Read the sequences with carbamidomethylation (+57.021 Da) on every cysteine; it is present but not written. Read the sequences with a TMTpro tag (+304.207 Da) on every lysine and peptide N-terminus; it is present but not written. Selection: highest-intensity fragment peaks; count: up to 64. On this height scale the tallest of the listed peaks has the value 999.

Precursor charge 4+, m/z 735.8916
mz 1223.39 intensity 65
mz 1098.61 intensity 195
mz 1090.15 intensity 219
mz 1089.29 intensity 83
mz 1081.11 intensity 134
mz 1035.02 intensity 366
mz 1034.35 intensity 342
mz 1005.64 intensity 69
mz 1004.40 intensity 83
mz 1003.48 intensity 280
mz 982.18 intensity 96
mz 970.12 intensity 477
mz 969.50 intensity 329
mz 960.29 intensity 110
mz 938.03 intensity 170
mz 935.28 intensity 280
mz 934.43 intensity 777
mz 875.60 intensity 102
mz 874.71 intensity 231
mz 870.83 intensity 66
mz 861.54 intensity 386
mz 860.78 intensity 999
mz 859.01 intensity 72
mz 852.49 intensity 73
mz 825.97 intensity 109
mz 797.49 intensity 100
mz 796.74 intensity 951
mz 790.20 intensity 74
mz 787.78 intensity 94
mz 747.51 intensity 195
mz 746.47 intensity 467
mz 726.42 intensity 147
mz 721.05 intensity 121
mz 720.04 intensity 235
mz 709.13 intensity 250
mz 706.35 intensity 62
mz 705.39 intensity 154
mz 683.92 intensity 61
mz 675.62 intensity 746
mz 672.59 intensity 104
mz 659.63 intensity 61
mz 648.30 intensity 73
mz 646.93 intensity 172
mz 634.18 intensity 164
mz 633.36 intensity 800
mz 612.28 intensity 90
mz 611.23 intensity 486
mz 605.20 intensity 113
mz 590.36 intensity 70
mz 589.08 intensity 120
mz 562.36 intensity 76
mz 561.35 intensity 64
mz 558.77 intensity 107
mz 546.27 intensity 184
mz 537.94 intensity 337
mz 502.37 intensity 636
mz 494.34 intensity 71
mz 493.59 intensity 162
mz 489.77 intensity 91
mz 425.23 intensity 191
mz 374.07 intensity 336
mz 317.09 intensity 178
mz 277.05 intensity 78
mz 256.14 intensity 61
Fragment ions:
y4++ 425.23
y5++ 489.77
y6++ 546.27
y11++ 860.78
y12++ 934.43
y13++ 969.50
y13+++ 646.93
y14++ 1034.35
b2 562.36
b3 633.36
b4 746.47
b6 1003.48
b7++ 537.94
b14++ 982.18
y2-NH3 590.36
y15-H2O++ 1089.29
b3 iso1 634.18
b4 iso1 747.51
b6 iso1 1004.40
Peptide: EQALQEAM[Oxidation]EQ[Deamidated]LEQLELERK
ID confidence: 0.75
Close rivals: EQALQEAM[Oxidation]EQLEQ[Deamidated]LELERK (0.15)
Positional isomers that this scan does not fully resolve.
Protein: Switch-associated protein 70 (SWAP70, Q9UH65)
Position in protein: 493-511
Organism: Homo sapiens
Measured neutral mass: 2939.537 Da

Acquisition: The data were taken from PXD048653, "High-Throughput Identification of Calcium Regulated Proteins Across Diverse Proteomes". Sample origin: Homo sapiens. HEK293T lysate mixed with EGTA, CaCl2, MgCl2 or both, heated 42-62 °C, soluble fraction collected; reduced, alkylated, SP3 cleanup, LysC/trypsin digestion, TMTpro labelling, fractionation; Orbitrap Eclipse LC-MS/MS. Sample details: strain: HEK293T; material: cell lysate, soluble fraction after heating; treatment: thermal gradient 42-62 °C (PISA); fraction: 2. Enzymatic digestion was performed using trypsin. The spectra come from Orbitrap Eclipse, and fragmentation was by CID. MS2 resolution: low (0.5 m/z tolerance).